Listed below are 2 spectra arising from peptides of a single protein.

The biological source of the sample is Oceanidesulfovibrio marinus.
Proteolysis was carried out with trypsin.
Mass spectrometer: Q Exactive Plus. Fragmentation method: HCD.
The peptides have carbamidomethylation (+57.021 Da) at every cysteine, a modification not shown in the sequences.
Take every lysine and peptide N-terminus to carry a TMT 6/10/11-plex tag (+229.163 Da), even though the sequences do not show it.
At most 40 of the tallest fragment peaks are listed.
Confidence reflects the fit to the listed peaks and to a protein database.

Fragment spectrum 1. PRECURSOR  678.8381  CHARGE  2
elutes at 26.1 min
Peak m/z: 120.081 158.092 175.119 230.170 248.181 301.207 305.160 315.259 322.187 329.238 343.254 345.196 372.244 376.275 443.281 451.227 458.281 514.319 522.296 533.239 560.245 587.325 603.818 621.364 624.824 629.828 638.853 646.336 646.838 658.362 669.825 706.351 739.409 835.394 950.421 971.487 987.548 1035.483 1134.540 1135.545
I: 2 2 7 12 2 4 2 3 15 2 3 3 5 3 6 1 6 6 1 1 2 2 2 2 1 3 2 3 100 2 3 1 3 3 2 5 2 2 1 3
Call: IDEAM[Oxidation]TEFR
Chance of being right: 99%
Labelled peaks: 120.08 = immonium F | 158.09 = y1-NH3 | 175.12 = y1 | 230.17 = tag ion | 305.16 = y2-NH3 | 315.26 = a1 | 322.19 = y2 | 343.25 = b1 | 451.23 = y3 | 458.28 = b2 | 587.33 = b3 | 646.84 = parent-CH4SO²⁺ | 658.36 = b4 | 669.83 = parent-H2O²⁺ | 706.35 = y6-CH4SO | 835.39 = y7-CH4SO | 950.42 = y8-CH4SO | 971.49 = b7-CH4SO | 1035.48 = b7

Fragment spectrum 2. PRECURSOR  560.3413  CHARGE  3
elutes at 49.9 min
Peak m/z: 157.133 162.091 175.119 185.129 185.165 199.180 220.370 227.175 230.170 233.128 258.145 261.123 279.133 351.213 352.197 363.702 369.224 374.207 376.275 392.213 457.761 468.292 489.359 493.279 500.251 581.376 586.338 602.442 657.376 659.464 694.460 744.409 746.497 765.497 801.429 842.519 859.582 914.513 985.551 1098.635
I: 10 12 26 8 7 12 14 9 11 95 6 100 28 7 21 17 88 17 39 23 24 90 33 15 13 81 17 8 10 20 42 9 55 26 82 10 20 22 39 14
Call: LNEASGLALIVPPR
Chance of being right: 99%
Labelled peaks: 157.13 = internal LA-CO | 175.12 = y1 | 185.13 = internal LA | 199.18 = internal LI-CO | 227.18 = internal LI | 230.17 = tag ion | 258.15 = internal SGL | 351.21 = y3-H2O | 352.20 = y3-NH3 | 369.22 = y3 | 468.29 = y4 | 581.38 = y5 | 586.34 = b3 | 657.38 = b4 | 694.46 = y6 | 744.41 = b5 | 765.50 = y7 | 801.43 = b6 | 914.51 = b7 | 985.55 = b8 | 1098.64 = b9

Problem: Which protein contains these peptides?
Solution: Ferrous iron transport protein B (feoB, A0ABX6NLI3).

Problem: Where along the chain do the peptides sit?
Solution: LNEASGLALIVPPR (195-208), IDEAMTEFR (566-574).

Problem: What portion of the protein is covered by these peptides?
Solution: Residue count: 23 covered of 835 total (3%).